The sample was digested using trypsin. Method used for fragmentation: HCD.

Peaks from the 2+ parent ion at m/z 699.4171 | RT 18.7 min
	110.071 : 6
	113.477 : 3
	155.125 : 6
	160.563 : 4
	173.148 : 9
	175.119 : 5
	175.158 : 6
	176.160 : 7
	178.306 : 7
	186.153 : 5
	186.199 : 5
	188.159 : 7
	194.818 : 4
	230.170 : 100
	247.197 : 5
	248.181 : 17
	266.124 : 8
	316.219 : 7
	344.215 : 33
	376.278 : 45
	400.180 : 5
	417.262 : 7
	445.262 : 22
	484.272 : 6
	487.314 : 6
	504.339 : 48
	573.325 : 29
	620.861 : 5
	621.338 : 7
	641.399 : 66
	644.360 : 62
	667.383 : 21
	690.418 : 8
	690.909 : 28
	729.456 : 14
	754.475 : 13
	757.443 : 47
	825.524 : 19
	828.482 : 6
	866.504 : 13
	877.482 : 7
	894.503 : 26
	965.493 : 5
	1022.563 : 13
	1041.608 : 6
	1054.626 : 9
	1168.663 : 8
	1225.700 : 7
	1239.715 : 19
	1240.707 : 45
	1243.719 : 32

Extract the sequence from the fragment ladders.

Precursor: m/z 699.4171; charge: 2+; neutral mass: 1396.820 Da.

y-ion series, C-terminus onward, starting at 19.018 (water plus a proton):
y1 376.278: +357.260 = K(+229.16)
y2 504.339: +128.061 = Q
y3 641.399: +137.060 = H
y4 754.475: +113.076 = L/I
y5 825.524: +71.049 = A
y7 1054.626: +229.102 = maybe Q + T; order not shown
What remains between the final y ion and the whole peptide (MH+)? 343.20 = N with the terminal +229.16

b ladder (N-terminus first), start = proton (1.007):
b1 344.215: +343.208 = N with the terminal +229.16
b2 445.262: +101.047 = T
b3 573.325: +128.063 = Q
b4 644.360: +71.035 = A
b5 757.443: +113.083 = L/I
b6 894.503: +137.060 = H
b7 1022.563: +128.060 = Q
Beyond the last b ion, up to the whole peptide (MH+, less water): 357.25 = K(+229.16)

Match = [TMT6plex]-NTQAIHQK[TMT6plex], mass (calc.) = 1396.819 Da. The mass differences alone cannot distinguish L from I.

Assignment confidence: 99%
Marked peaks: 110.07 immonium H | 230.17 tag ion | 266.12 internal-HQ | 316.22 a1+ | 344.22 b1+ | 376.28 y1+ | 445.26 b2+ | 487.31 y2-NH3+ | 504.34 y2+ | 573.33 b3+ | 641.40 y3+ | 644.36 b4+ | 690.42 parent-H2O++ | 690.91 parent-NH3++ | 754.48 y4+ | 757.44 b5+ | 825.52 y5+ | 866.50 a6+ | 877.48 b6-NH3+ | 894.50 b6+ | 1022.56 b7+ | 1054.63 y7+